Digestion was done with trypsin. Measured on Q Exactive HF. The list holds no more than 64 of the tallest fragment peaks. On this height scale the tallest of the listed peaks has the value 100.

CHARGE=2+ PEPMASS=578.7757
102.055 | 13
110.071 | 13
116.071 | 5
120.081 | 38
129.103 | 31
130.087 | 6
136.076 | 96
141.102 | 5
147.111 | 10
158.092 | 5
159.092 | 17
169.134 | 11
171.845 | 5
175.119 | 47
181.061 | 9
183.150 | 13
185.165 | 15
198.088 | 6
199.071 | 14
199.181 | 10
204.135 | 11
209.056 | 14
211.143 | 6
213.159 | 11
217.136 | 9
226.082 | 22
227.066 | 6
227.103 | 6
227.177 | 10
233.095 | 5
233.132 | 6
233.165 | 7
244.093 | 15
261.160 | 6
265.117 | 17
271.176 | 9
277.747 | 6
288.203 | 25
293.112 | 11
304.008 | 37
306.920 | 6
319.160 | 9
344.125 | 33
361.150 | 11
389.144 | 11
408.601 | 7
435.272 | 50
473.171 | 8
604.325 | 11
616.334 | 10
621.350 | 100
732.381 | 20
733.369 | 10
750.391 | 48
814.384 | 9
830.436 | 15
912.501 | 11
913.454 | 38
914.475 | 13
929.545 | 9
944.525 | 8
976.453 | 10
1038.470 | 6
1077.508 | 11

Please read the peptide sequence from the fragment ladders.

Precursor record: m/z 578.7757 | charge 2+ | neutral mass 1155.537 Da.

y-ion ladder, read starting at the C-terminus, from H2O plus a proton (19.018):
y1 175.119: +156.101 = R
y2 288.203: +113.084 = L/I
y3 435.272: +147.069 = F
y4 621.350: +186.078 = W
y5 750.391: +129.041 = E
y6 913.454: +163.063 = Y
Last y -> MH+ (whole peptide): 243.09 = maybe D + Q, or E + N, or G + W; order not shown

Together the steps give <243.09>YEWFLR, with each open stretch written as its mass. L stands for leucine or isoleucine, which have the same mass.

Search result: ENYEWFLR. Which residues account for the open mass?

243.09: EN, 243.086 by calculation
The whole peptide comes to 1155.535 Da, against 1155.537 measured.

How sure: high, 99%
Fragment annotation: 175.119 = y1+ +R; 288.203 = y2+ +L; 435.272 = y3+ +F; 621.350 = y4+ +W; 750.391 = y5+ +E; 913.454 = y6+ +Y; 244.093 = b2+ +EN; 158.092 = y1-NH3+; 271.176 = y2-NH3+; 604.325 = y4-NH3+; 732.381 = y5-H2O+; 733.369 = y5-NH3+; 226.082 = b2-H2O+; 227.066 = b2-NH3+; 389.144 = b3-H2O+; 102.055 = a1+; 233.165 = int(FL-CO); 261.160 = int(FL); 265.117 = int(YE-CO); 293.112 = int(YE); 120.081 = immonium F; 136.076 = immonium Y; 159.092 = immonium W